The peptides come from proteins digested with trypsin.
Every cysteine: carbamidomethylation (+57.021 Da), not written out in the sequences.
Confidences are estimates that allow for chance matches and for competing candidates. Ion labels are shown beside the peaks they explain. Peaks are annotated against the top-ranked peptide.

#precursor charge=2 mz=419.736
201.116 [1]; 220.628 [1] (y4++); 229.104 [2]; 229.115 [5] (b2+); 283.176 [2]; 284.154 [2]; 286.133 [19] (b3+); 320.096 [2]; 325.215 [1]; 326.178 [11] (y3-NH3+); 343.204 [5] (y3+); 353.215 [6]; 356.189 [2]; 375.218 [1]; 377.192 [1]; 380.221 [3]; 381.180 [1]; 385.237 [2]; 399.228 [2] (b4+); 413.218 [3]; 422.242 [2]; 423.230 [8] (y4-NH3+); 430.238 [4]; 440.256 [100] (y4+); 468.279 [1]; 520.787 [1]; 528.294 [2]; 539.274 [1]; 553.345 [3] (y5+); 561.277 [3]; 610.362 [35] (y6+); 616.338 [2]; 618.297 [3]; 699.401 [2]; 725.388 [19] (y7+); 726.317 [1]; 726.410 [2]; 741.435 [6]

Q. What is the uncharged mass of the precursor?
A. 837.457 Da, i.e. (m/z − 1.00728) × 2.

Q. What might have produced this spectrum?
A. LDGIPPAR
Reliability: 99%
Other possibilities: nothing close